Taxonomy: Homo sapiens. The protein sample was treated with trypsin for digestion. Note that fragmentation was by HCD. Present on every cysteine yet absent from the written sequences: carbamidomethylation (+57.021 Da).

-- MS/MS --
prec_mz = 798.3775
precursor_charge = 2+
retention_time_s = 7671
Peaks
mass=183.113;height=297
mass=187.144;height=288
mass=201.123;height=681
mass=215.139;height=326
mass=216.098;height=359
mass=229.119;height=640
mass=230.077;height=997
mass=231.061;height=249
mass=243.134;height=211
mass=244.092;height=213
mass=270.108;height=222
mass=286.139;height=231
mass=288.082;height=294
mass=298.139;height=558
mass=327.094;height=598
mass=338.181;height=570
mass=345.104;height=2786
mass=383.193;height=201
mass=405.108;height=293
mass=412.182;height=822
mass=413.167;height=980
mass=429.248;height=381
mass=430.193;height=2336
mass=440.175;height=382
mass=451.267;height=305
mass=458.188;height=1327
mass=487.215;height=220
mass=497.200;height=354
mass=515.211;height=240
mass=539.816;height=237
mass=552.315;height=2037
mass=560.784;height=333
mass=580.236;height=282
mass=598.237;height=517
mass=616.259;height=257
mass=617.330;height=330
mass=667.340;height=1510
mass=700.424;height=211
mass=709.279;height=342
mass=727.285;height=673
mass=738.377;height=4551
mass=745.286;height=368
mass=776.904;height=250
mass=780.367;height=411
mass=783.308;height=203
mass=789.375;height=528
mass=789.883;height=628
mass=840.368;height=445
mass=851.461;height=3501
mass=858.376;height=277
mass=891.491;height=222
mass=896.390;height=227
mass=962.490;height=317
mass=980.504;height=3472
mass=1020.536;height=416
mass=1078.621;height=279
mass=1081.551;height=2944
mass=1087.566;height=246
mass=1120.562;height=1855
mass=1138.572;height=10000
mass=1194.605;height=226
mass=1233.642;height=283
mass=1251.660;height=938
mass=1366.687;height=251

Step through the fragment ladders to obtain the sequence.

With m/z 798.3775 and charge 2+, the precursor has a neutral mass of 1594.740 Da.

y ions in order from the C-terminus, measured from water plus a proton (19.018):
y2 338.181: +319.163 = tentatively R + Y, order unknown
y3 451.267: +113.086 = L/I
y4 552.315: +101.048 = T
y5 667.340: +115.025 = maybe D
y6 738.377: +71.037 = A
y7 851.461: +113.084 = L/I
y8 980.504: +129.043 = E
y9 1081.551: +101.047 = T
y10 1138.572: +57.021 = G
y11 1251.660: +113.088 = L/I
y12 1366.687: +115.027 = D
What is left from the last y ion to MH+: 229.06 = tentatively D + N, order unknown

Stepping through the b ions from the N-terminus, beginning from a proton (1.007):
b? 230.077: +229.070 = tentatively D + N, order unknown
b? 345.104: +115.027 = D
b? 458.188: +113.084 = L/I
b? 515.211: +57.023 = G
b? 616.259: +101.048 = T
b? 858.376: +242.117 = tentatively E + L/I, or N + Q, order unknown

From these steps alone: [229.070]DLGTELA[115.025]TL[319.163]. I and L are not distinguished.

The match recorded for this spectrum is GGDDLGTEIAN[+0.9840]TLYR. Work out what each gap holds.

229.070 = GGD (calculated 229.070)
115.025 = N[+0.9840] (calculated 115.027)
319.163 = YR (calculated 319.164)
Peptide mass: 1594.747 Da (calculated).

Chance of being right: 0.99
Fragment matches:
* 187.144 = int. TL-CO
* 201.123 = int. DL-CO
* 215.139 = int. TL
* 229.119 = int. DL
* 230.077 = b3+
* 231.061 = int. DD
* 243.134 = int. EI
* 286.139 = int. DLG
* 288.082 = int. GDD
* 327.094 = b4-H2O+
* 338.181 = y2+
* 345.104 = b4+
* 430.193 = a5+
* 440.175 = b5-H2O+
* 451.267 = y3+
* 458.188 = b5+
* 487.215 = a6+
* 497.200 = b6-H2O+
* 515.211 = b6+
* 552.315 = y4+
* 560.784 = y10-H2O++
* 616.259 = b7+
* 617.330 = y11-H2O++
* 667.340 = y5+
* 727.285 = b8-H2O+
* 738.377 = y6+
* 789.375 = precursor-H2O++
* 789.883 = precursor-H2O++ isotope
* 840.368 = b9-H2O+
* 851.461 = y7+
* 858.376 = b9+
* 962.490 = y8-H2O+
* 980.504 = y8+
* 1081.551 = y9+
* 1120.562 = y10-H2O+
* 1138.572 = y10+
* 1233.642 = y11-H2O+
* 1251.660 = y11+
* 1366.687 = y12+